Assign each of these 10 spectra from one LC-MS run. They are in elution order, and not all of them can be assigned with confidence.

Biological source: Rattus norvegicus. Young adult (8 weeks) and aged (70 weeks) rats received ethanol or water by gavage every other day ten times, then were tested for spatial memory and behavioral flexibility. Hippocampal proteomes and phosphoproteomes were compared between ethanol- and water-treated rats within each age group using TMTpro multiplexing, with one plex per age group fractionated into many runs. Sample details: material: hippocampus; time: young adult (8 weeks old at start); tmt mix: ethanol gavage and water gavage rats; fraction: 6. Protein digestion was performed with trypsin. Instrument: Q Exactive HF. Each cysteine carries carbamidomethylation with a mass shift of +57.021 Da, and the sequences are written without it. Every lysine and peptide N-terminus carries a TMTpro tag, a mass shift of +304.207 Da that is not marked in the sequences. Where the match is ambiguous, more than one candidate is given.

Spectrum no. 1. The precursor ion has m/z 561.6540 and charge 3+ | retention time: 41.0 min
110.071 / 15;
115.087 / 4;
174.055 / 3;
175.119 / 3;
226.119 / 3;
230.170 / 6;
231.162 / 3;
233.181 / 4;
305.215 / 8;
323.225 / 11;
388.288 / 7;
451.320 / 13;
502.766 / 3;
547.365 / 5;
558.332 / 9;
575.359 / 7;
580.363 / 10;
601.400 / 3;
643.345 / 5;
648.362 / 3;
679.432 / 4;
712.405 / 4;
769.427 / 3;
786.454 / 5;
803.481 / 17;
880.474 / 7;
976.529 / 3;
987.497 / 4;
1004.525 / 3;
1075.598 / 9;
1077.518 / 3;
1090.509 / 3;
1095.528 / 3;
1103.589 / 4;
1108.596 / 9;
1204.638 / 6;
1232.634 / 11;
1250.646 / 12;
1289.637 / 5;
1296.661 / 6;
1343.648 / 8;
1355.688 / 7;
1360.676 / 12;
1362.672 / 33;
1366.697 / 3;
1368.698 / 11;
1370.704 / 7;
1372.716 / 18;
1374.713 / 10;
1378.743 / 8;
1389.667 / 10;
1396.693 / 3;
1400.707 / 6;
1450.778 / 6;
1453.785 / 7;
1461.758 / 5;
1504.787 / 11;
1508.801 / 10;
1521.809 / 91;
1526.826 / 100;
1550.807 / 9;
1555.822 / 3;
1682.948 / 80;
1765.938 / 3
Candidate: unidentified
Neutral mass: 1681.940 Da

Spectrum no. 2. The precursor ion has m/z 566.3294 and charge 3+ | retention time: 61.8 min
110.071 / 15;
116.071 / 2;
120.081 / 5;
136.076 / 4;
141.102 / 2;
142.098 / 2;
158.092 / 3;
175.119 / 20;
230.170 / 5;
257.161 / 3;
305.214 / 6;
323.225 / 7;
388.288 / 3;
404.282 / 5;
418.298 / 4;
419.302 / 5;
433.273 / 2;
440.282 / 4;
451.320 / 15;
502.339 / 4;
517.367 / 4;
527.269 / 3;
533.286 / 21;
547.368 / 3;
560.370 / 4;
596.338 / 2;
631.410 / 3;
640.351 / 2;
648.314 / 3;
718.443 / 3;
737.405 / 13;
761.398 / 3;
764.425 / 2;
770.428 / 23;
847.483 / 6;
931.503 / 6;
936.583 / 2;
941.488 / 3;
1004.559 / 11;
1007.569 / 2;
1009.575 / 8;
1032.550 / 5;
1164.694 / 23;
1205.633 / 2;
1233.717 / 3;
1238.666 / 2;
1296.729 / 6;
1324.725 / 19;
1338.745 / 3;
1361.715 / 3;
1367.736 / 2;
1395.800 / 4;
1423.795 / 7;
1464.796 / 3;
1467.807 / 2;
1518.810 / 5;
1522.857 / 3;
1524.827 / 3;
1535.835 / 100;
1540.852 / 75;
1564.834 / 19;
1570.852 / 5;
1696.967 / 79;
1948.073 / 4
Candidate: VLNSELPIHTNR
Confidence in the match: 90%
Share of listed intensity explained: 27%
Backbone bonds with an ion: 9 of 11
Protein: tRNA (carboxymethyluridine(34)-5-O)-methyltransferase (Alkbh8, A0ABK0LFY7)
Species: Rattus norvegicus
Neutral mass: 1695.966 Da
Ion assignments:
mz,ion
175.119,y1
527.269,y4
640.351,y5
737.405,y6
404.282,b1
517.367,b2
631.410,b3
718.443,b4
847.483,b5
1522.857,b11
158.092,y1-NH3
1696.967,parent
110.071,H immonium
305.214,cleaved tag

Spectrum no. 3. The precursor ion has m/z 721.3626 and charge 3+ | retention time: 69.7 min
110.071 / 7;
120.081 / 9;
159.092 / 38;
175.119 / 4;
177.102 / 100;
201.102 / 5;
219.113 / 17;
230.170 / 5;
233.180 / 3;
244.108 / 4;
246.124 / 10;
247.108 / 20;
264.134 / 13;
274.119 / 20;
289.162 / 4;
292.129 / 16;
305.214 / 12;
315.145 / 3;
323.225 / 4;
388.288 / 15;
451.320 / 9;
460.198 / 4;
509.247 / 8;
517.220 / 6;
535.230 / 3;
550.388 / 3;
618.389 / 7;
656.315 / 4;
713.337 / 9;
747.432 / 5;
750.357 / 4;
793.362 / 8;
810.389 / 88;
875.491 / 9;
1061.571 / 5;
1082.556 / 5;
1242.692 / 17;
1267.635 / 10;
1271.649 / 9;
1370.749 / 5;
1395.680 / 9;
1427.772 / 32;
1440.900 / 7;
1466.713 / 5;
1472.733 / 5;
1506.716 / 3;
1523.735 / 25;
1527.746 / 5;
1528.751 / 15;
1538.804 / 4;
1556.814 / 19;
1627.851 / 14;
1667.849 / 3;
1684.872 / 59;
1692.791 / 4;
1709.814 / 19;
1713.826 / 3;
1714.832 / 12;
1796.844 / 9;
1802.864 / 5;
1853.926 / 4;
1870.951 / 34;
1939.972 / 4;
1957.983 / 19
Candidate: none found
Neutral mass: 2161.066 Da

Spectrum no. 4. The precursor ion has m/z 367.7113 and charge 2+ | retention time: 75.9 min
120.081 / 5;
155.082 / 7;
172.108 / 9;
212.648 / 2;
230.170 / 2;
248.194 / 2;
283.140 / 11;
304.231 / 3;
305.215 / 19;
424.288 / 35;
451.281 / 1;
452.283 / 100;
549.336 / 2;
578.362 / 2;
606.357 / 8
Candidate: unknown
Neutral mass: 733.408 Da

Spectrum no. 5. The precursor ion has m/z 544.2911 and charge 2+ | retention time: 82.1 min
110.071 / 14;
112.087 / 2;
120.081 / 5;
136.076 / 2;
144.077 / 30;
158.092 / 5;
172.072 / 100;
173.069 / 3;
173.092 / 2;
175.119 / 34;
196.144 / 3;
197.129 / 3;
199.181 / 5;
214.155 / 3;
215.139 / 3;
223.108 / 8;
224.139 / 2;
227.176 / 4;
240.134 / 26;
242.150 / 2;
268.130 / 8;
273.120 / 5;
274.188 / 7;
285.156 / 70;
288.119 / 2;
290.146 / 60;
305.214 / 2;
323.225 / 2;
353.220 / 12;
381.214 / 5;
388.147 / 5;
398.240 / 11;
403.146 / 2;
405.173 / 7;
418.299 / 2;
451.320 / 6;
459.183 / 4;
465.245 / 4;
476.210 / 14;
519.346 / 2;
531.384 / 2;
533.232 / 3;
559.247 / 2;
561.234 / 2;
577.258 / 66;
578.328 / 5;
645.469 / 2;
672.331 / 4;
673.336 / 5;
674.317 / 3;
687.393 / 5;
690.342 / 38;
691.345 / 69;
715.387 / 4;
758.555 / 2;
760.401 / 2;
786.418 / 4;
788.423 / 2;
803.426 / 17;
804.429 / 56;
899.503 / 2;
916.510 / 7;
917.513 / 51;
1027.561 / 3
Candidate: unassigned
Neutral mass: 1086.568 Da

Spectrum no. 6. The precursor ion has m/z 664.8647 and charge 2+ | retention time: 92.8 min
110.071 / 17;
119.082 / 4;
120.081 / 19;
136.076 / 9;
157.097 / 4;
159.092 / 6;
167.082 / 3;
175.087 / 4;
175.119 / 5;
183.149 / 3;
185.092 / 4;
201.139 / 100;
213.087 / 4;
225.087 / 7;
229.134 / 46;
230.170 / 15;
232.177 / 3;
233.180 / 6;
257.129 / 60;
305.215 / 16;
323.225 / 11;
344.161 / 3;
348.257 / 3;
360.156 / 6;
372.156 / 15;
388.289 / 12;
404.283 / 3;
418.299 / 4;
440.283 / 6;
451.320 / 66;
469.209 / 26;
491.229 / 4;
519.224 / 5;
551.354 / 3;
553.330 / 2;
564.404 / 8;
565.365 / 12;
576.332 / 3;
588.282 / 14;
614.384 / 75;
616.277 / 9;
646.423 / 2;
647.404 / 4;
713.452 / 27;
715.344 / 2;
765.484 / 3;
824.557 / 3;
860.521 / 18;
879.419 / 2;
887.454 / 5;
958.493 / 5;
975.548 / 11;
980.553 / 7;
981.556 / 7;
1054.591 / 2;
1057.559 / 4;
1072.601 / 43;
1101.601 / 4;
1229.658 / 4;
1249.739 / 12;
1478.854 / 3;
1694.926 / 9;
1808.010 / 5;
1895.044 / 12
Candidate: no reliable match
Neutral mass: 1327.715 Da

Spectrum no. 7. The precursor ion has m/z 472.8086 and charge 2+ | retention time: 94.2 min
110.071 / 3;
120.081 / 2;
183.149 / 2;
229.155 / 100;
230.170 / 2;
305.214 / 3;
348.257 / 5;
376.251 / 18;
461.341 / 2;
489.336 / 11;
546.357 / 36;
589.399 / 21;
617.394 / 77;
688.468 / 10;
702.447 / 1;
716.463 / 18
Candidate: VGILAPA
Confidence in the match: 55%
Neutral mass: 943.603 Da
Ion assignments:
mz,ion
305.214,cleaved tag

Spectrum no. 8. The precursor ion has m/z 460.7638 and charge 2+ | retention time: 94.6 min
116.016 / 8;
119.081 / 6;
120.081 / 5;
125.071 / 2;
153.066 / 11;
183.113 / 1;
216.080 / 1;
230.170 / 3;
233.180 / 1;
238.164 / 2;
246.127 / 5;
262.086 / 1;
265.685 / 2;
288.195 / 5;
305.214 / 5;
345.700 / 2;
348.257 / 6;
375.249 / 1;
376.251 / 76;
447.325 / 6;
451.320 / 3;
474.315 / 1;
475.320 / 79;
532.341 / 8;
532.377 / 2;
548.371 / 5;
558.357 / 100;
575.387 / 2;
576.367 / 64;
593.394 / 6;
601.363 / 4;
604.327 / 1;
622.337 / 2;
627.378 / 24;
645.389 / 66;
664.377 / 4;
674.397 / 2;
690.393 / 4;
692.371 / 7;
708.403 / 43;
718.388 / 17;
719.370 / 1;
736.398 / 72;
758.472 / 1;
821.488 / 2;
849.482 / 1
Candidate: none found
Neutral mass: 919.513 Da

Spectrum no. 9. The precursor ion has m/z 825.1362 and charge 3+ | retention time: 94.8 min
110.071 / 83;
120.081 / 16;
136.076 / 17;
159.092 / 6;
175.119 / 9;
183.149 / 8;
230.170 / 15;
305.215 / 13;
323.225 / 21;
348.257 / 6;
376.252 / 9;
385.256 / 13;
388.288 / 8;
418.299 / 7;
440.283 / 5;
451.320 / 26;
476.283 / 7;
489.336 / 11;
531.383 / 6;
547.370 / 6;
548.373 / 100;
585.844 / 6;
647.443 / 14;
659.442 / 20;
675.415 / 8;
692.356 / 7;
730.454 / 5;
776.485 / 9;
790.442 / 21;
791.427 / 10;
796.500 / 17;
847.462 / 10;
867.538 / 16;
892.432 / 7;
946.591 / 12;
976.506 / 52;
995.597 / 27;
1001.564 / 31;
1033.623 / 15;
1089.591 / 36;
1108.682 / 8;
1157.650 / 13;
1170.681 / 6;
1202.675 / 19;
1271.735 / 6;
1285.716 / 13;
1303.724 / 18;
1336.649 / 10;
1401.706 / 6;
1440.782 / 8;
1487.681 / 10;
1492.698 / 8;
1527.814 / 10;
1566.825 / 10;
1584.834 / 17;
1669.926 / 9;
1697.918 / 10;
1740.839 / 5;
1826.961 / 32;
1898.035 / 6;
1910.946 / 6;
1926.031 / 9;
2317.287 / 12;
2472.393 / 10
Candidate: not identified
Neutral mass: 2472.387 Da

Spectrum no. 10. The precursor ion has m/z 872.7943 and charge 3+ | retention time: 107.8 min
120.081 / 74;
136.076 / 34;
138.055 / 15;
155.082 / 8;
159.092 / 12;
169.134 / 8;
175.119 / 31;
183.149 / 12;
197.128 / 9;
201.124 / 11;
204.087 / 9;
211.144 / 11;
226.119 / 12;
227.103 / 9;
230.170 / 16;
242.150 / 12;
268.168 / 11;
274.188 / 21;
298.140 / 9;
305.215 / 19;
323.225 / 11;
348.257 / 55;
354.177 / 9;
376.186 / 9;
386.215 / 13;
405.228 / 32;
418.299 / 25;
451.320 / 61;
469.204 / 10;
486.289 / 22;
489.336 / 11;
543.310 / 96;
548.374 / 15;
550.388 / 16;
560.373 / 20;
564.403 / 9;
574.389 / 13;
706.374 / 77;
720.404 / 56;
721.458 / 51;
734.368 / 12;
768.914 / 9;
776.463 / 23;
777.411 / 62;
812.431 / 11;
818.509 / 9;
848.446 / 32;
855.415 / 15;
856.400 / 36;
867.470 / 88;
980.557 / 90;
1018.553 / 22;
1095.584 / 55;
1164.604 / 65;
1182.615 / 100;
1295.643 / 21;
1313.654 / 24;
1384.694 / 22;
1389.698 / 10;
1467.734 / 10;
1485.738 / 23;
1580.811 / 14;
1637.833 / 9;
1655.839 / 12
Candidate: unidentified
Neutral mass: 2615.361 Da